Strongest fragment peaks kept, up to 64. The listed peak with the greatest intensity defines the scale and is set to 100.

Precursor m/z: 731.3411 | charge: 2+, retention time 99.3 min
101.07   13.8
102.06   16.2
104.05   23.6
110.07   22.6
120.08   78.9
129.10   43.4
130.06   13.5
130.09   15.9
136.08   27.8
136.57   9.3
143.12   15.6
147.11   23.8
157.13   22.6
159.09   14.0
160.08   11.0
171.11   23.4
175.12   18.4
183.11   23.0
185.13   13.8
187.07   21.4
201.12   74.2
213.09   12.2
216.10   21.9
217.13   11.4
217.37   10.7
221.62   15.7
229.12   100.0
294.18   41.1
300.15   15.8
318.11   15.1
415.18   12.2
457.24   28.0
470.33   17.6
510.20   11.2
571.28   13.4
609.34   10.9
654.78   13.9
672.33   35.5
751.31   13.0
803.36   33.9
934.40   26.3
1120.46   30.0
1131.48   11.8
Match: IDIGEMMTNYFK, probability 99%
Calculated mass: 1460.6680 Da; Mass error: -0.2 ppm; Explained intensity: 72%; Bond coverage: 9 of 11; Protein: Cytochrome c (NITMOv2_2277, A0A0K2GCL8); Location: 36-47; Taxon: Nitrospira moscoviensis; Neutral mass: 1460.668 Da
Matched peaks: {"Imm-E": 102.06, "Imm-M": 104.05, "Imm-F": 120.08, "y1-H2O": 129.10, "y1-NH3": 130.09, "Imm-Y": 136.08, "internal IG-CO": 143.12, "y1": 147.11, "internal IG": 171.11, "internal GE": 187.07, "a2": 201.12, "internal TN": 216.10, "b2": 229.12, "y2": 294.18, "internal IGE": 300.15, "internal GEM": 318.11, "internal DIGE": 415.18, "y3": 457.24, "y4": 571.28, "y5": 672.33, "y6": 803.36, "y7": 934.40, "y9": 1120.46}

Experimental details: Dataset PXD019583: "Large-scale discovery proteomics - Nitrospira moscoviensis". The biological material was derived from Nitrospira moscoviensis. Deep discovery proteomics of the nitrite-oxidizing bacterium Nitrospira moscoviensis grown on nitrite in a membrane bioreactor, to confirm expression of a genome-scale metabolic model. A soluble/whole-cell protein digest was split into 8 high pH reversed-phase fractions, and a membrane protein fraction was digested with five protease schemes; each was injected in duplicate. Experimental condition: run type: fraction series; strain: M-1; genome: NZ_CP011801.1; material: cells; medium: NOB mineral salts medium with nitrite; setting: membrane bioreactor, steady state; extract: soluble protein fraction, high pH reversed-phase fractionated; fraction: high pH fraction 7. Proteins were cut into peptides with trypsin. Instrument: Q Exactive.